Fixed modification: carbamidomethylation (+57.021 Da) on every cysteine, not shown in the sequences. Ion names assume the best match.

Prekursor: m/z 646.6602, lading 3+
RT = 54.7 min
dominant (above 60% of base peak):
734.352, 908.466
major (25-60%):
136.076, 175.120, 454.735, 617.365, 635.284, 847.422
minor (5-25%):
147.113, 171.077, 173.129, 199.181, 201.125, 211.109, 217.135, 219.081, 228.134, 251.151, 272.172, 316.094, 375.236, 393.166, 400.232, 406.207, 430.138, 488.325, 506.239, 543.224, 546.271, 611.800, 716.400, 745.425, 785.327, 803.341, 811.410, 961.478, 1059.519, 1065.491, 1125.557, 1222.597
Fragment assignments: 175.12 y1; 375.24 y3; 488.33 y4; 617.37 y5; 745.43 y6; 1125.56 y9; 1222.60 y10; 611.80 y10(2+); 228.13 b2; 847.42 y14-NH3(2+); 211.11 b2-NH3; 173.13 internal LS-CO; 201.13 internal LS; 251.15 internal HL; 136.08 immonium Y
Likeliest peptide: VQHLHTPGCYQELLSR [99%]
Modified residues: only the fixed ones; Formula: C84H132N26O25S; Mass error: +0.5 ppm; Share of listed intensity explained: 36%; Bond coverage: 8 of 15; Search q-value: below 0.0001; Protein's organism: Homo sapiens; Order not fixed by the main ion series: V1-Q2, H3-T6, G8-Y10, L14-S15

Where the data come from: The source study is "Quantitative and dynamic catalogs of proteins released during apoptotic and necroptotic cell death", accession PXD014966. The sample was sourced from Homo sapiens. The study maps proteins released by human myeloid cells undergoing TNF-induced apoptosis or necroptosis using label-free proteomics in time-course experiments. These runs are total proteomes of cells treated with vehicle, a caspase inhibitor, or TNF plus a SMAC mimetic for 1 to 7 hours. Experimental condition: time: 7 h; method: label-free. The proteins had been digested by trypsin. Precursor fragmentation: HCD.